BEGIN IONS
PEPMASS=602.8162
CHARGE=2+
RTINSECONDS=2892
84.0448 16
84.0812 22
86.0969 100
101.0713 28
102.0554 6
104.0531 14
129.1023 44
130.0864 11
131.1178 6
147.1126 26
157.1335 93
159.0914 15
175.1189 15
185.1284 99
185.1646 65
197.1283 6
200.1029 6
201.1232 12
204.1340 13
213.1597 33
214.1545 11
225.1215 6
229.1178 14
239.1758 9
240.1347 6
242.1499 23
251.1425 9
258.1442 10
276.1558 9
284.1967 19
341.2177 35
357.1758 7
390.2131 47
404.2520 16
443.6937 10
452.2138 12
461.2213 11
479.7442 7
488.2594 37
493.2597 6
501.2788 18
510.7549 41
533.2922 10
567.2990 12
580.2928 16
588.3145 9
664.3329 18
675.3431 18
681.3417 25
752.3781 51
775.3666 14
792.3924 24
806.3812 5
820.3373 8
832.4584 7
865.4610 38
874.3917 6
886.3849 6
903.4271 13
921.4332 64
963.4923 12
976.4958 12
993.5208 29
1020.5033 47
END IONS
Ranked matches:
  ALVEQMEKEK, 0.99
Elemental formula: C51H89N13O18S
Monoisotopic mass: 1203.6169 Da
Cleavages seen: 9 of 9
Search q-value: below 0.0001
Measured neutral mass: 1203.618 Da
Order not shown by the fragments: none
Annotated peaks: 86.10 imm L/I, 185.13 b2, 157.13 a2, 921.43 y7, 1020.50 y8, 129.10 y1-H2O, 510.75 y8 2+, 101.07 imm Q, 147.11 y1, 792.39 y6, 84.08 imm K-NH3, 284.20 b3, 664.33 y5, 84.04 imm E-H2O, 404.25 y3, 104.05 imm M, 775.37 y6-NH3, 229.12 int. VE, 903.43 y7-H2O, 567.30 y9 2+, 201.12 int. VE-CO, 452.21 y7-H2O 2+, 130.09 y1-NH3, 461.22 y7 2+, 258.14 y2-H2O, 533.29 y4, 276.16 y2, 357.18 int. VEQ, 102.06 imm E
Likely co-fragmented peptide: VIQIATSSSTAK, charge 2, m/z 603.34; its peaks: 213.16 b2, 341.22 b3, 493.26 y5, 580.29 y6, 681.34 y7, 752.38 y8, 865.46 y9, 993.52 y10

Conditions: The study covers Homo sapiens and Mus musculus. Protease for the digest: trypsin. The spectra were recorded on Q Exactive.